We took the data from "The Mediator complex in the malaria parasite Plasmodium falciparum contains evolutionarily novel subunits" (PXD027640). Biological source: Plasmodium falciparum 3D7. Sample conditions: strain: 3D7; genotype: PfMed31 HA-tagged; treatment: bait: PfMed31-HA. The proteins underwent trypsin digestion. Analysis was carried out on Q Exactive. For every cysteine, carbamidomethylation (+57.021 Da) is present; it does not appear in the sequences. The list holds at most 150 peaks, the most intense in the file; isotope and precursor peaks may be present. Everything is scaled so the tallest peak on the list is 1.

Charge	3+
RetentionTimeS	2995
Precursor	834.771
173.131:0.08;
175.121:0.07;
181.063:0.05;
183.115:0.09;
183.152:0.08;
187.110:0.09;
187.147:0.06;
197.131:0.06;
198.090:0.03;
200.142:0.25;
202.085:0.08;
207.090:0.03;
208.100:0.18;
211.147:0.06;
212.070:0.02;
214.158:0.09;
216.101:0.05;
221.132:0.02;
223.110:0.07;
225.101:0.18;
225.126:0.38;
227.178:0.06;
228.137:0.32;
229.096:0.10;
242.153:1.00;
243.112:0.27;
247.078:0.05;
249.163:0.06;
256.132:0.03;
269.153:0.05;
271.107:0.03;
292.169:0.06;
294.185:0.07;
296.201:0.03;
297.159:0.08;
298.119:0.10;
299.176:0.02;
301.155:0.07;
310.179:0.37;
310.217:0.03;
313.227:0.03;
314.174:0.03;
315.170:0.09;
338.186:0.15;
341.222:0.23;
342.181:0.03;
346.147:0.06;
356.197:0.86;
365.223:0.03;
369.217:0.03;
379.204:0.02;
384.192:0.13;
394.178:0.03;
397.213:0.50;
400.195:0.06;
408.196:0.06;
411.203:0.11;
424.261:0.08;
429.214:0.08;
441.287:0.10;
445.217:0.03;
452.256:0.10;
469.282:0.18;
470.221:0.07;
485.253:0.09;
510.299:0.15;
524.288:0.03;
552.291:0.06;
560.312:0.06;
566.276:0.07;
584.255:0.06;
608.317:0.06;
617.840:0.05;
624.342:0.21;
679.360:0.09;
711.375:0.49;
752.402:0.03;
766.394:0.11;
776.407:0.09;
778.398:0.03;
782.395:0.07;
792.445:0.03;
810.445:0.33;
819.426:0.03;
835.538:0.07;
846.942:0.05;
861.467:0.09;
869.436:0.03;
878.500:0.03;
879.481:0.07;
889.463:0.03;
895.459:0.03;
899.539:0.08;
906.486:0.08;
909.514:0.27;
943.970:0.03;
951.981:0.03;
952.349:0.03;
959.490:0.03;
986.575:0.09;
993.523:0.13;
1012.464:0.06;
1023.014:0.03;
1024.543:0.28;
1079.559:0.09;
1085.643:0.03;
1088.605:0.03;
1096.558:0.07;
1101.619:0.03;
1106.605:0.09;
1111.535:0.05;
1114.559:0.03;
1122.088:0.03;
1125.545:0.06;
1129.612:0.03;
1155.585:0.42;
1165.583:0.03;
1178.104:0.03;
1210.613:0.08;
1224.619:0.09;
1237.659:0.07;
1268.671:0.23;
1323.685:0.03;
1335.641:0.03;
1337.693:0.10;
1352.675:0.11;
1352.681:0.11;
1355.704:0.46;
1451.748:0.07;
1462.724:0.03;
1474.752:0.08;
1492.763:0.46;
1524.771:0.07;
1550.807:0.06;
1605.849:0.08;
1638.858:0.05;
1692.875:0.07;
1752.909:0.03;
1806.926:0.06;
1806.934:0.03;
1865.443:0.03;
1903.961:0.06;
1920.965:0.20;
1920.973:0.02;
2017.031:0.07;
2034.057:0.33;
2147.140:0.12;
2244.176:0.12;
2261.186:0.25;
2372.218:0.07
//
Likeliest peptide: IQNLLNNSLHSIMDVVSNLSYK
Estimated confidence: 0.99
Other candidates: n/a
PTMs: none | Molecular formula: C109H180N30O35S | Calculated mass: 2501.2948 Da | Backbone bonds with an ion: 18 of 21 | Protein: Mediator of RNA polymerase II transcription subunit 21, putative (PF3D7_1126400, Q8IIA0) | Location: 16-37 | Organism: Plasmodium falciparum | Neutral mass: 2501.291 Da | Residues the ladder does not order: I1-Q2, N7-S8, Y21-K22
Peak assignments: 310.18 -> y2; 397.21 -> y3; 510.30 -> y4; 624.34 -> y5; 711.38 -> y6; 909.51 -> y8; 1024.54 -> y9; 1155.59 -> y10; 1268.67 -> y11; 1355.70 -> y12; 1492.76 -> y13; 1605.85 -> y14; 1806.93 -> y16; 1920.97 -> y17; 2034.06 -> y18; 2147.14 -> y19; 2261.19 -> y20; 242.15 -> b2; 356.20 -> b3; 469.28 -> b4; 617.84 -> b11²⁺; 846.94 -> b15²⁺; 292.17 -> y2-H2O; 379.20 -> y3-H2O; 1337.69 -> y12-H2O; 1474.75 -> y13-H2O; 895.46 -> y16-NH3²⁺; 951.98 -> y17-H2O²⁺; 2017.03 -> y18-NH3; 2244.18 -> y20-NH3; 1122.09 -> y20-H2O²⁺; 2372.22 -> y21-NH3; 225.13 -> b2-NH3; 338.19 -> b3-H2O; 452.26 -> b4-NH3; 792.45 -> b7-H2O; 879.48 -> b8-H2O; 214.16 -> a2; 441.29 -> a4; 187.11 -> int(VS); 200.14 -> int(NL-CO); 202.09 -> int(NS); 207.09 -> int(HS-H2O); 225.10 -> int(HS); 227.18 -> int(LL); 228.14 -> int(NL); 229.10 -> int(NN); 243.11 -> int(QN); 247.08 -> int(MD); 297.16 -> int(NSL-H2O); 301.16 -> int(VSN); 314.17 -> int(DVV); 315.17 -> int(NSL); 341.22 -> int(NLL); 342.18 -> int(LNN); 346.15 -> int(MDV); 429.21 -> int(LNNS); 445.22 -> int(MDVV)